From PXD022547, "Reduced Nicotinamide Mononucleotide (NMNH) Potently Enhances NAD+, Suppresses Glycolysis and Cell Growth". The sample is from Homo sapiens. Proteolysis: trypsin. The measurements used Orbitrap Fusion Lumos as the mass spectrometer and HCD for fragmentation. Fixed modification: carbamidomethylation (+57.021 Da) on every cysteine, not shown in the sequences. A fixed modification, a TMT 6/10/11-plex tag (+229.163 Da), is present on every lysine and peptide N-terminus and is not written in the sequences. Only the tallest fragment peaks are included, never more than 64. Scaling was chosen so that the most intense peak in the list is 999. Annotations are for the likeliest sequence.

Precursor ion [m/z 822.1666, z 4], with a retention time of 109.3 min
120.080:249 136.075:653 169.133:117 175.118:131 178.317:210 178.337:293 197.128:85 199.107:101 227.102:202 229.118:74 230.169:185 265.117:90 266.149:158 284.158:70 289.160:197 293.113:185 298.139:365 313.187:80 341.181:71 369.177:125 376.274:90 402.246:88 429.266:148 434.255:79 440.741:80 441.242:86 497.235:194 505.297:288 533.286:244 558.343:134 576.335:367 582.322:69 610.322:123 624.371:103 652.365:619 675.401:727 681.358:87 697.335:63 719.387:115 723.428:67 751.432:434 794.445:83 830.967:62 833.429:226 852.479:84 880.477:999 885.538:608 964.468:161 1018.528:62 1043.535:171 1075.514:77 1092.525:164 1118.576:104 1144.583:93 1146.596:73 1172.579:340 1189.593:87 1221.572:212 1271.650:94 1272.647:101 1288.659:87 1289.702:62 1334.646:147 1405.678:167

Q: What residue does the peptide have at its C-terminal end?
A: The residue is arginine (R).

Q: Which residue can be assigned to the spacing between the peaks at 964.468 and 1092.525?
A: The match is glutamine (Q): gap 128.057, residue mass 128.059.

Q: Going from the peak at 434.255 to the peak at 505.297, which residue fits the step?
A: With a residue mass of 71.037, alanine (A) matches the gap of 71.042.

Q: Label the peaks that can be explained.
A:
mz,ion
175.118,y1 +R
289.160,y3 +GG
402.246,y4 +L
533.286,y5 +M
719.387,y7 +SV
833.429,y8 +N
964.468,y9 +M
1092.525,y10 +Q
1221.572,y11 +E
1334.646,y12 +L
1405.678,y13 +A
434.255,b2 +GF
505.297,b3 +A
652.365,b4 +F
751.432,b5 +V
880.477,b6 +E
1043.535,b7 +Y
1172.579,b8 +E
1271.650,b9 +V
1075.514,y10-NH3
624.371,a4
852.479,a6
1144.583,a8
169.133,int(VP-CO)
197.128,int(VP)
199.107,int(PE-CO)
227.102,int(PE)
229.118,int(VE)
265.117,int(EY-CO)
293.113,int(EY)
298.139,int(PEA)
313.187,int(AQL)
369.177,int(PEAA)
497.235,int(PEAAQ)
610.322,int(PEAAQL)
120.080,imm(F)
136.075,imm(Y)
230.169,cleaved tag
1272.647,b9 iso1

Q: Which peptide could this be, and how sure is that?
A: GFAFVEYEVPEAAQLALEQMNSVMLGGR - 99%